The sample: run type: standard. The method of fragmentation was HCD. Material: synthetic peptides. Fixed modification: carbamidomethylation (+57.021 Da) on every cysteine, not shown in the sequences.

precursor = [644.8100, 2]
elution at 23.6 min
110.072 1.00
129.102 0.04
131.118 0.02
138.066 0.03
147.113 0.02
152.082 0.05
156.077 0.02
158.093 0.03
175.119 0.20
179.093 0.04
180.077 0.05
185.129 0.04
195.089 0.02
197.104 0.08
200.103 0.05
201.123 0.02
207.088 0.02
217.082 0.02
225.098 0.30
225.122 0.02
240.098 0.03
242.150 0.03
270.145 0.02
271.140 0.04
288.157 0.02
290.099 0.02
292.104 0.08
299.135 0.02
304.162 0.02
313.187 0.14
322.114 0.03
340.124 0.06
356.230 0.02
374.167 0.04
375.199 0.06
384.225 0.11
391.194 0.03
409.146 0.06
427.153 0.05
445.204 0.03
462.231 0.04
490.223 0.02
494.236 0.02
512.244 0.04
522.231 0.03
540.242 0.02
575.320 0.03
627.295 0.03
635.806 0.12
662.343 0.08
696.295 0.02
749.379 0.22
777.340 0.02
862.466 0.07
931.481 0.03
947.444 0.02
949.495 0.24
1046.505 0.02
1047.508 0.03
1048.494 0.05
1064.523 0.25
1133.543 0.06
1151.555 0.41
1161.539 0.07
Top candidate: HSDSISSLASER
Estimated confidence: confident
Modifications: none; Calculated monoisotopic mass: 1287.6055 Da; Backbone bonds with an ion: 11 of 11; Order not fixed by the main ion series: none
Marked peaks:
ion	m/z
imm. H	110.072
y11	1151.555
b2	225.098
y10	1064.523
y9	949.495
y7	749.379
y1	175.119
parent-H2O^2+	635.806
a2	197.104
y6	662.343
y8	862.466
y11-H2O	1133.543
b3	340.124
b4-H2O	409.146
b4	427.153
y4	462.231
int(LA)	185.129
y3-NH3	374.167
a5	512.244
b5-H2O	522.231
b3-H2O	322.114
y5	575.320
y4-NH3	445.204
y9-H2O	931.481
y1-NH3	158.093
y3	391.194
b2-H2O	207.088
b5	540.242
y10-H2O	1046.505
int(SIS-H2O)	270.145
y2	304.162
b7-H2O	696.295
int(SE)	217.082
int(SIS)	288.157
int(SDS)	290.099
int(SI)	201.123